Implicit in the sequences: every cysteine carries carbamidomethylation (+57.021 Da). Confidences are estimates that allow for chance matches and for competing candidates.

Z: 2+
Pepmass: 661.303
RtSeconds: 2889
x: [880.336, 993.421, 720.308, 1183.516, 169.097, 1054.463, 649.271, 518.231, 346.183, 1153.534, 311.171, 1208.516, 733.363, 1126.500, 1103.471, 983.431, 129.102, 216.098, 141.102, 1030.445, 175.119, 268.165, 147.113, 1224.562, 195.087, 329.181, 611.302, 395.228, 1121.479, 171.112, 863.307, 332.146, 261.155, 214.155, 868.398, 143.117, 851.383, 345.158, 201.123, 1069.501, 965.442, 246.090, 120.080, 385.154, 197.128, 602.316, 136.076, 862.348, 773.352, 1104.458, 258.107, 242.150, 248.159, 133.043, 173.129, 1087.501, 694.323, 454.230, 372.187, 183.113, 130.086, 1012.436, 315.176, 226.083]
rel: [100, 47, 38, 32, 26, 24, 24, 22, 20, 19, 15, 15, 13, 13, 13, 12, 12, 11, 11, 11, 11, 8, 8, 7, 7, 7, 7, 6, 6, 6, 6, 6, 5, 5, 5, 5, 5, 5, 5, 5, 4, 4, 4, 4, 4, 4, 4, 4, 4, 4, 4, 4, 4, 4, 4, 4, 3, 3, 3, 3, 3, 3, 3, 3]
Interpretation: ISQICAMGDNGR [very strong, 99%]
Mods: only the fixed ones
Molecular formula: C51H88N18O19S2
Theoretical neutral mass: 1320.5915 Da
Share of listed intensity explained: 53%
Backbone bonds with an ion: 9 of 11
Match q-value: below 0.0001
Protein: Peptidase S1 domain-containing protein (g.5876, A0A1B6ER95)
Precursor neutral mass: 1320.591 Da
Peak labels: 175.119 -> y1; 346.183 -> y3; 518.231 -> y5; 649.271 -> y6; 720.308 -> y7; 880.336 -> y8; 993.421 -> y9; 1121.479 -> y10; 1208.516 -> y11; 201.123 -> b2; 329.181 -> b3; 863.307 -> y8-NH3; 1103.471 -> y10-H2O; 1104.458 -> y10-NH3; 183.113 -> b2-H2O; 311.171 -> b3-H2O; 173.129 -> a2; 214.155 -> int. QI-CO; 216.098 -> int. SQ; 242.150 -> int. QI; 345.158 -> int. ICA; 133.043 -> immonium C(cam)

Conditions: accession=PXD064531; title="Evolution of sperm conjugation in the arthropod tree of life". The sample: organism: Cuerna striata; material: spermatostyles (pooled from several males); extract: SDS-PAGE gel slice, in-gel tryptic digest; fraction: gel slice 4. Digest: trypsin. Instrument used: Orbitrap Fusion Lumos.